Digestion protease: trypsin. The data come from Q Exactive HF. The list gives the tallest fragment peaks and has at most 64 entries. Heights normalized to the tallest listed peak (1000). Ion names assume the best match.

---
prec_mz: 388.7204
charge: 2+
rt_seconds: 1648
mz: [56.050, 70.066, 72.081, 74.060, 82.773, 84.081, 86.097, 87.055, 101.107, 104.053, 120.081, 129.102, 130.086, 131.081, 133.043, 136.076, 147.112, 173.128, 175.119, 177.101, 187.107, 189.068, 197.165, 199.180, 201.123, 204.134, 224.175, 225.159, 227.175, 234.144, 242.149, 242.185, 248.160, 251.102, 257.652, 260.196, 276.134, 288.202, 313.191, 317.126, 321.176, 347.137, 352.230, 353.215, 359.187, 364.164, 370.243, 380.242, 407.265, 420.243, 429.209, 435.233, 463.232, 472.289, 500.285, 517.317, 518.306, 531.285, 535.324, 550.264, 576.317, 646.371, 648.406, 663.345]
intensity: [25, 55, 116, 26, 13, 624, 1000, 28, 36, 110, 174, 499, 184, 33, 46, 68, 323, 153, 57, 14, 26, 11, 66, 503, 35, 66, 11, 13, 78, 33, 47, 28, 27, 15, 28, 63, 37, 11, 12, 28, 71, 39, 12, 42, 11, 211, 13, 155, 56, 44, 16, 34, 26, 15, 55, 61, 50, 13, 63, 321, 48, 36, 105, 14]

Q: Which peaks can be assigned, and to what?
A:
y1 +K 147.112
y2 +G 204.134
y3 +C(cam) 364.164
y4 +V 463.232
y5 +S 550.264
y6 +I 663.345
b2 +LI 227.175
y1-H2O 129.102
y1-NH3 130.086
y2-NH3 187.107
y3-NH3 347.137
a2 199.180
internal IS-CO 173.128
internal IS 201.123
internal VC(cam)G 317.126
Imm-V 72.081
Imm-K-NH3 84.081
Imm-L/I 86.097
Imm-K 101.107
Imm-C(cam) 133.043

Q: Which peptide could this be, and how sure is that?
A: LISVC(cam)GK (prob. 99%)